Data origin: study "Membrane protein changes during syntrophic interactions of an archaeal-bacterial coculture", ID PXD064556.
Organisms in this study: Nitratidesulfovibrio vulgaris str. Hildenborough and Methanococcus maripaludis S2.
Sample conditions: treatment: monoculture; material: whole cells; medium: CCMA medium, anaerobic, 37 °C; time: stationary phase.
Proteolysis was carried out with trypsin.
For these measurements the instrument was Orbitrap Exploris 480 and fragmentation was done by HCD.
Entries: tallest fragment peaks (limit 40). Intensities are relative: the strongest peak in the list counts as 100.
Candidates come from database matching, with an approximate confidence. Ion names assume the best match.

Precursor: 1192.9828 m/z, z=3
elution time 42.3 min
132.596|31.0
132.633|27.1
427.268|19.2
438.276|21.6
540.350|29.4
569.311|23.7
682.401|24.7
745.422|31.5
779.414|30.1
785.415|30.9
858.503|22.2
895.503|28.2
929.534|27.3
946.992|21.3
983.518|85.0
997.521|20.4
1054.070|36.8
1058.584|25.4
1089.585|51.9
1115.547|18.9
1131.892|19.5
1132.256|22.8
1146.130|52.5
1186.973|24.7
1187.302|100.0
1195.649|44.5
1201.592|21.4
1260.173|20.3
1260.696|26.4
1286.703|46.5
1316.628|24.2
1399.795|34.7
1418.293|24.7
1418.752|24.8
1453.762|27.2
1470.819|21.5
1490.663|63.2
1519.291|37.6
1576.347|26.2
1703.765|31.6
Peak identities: 745.422 y6 | 858.503 y7 +L | 929.534 y8 +A | 1058.584 y9 +E | 1286.703 y11 +VE | 1399.795 y12 +I | 1470.819 y13 +A | 1453.762 y26++ | 1519.291 y27++ +M | 427.268 b4 | 540.350 b5 +L | 946.992 b17++ | 997.521 b18++ +T | 1054.070 b19++ +L | 1089.585 b20++ +A | 1146.130 b21++ +I | 1195.649 b22++ +V | 1260.173 b23++ +E | 1186.973 p-H2O+++ | 1187.302 p-NH3+++
Best candidate: LANKLMANQNNTGKKHETLAIVEEALTIIENR 90%
PTMs: none
Formula: C153H262N46O50S
Precursor error: +4.8 ppm
Explained intensity: 53%
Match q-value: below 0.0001
Protein: Small ribosomal subunit protein uS7 (rps7, Q6LXI3)
Taxon: Methanococcus maripaludis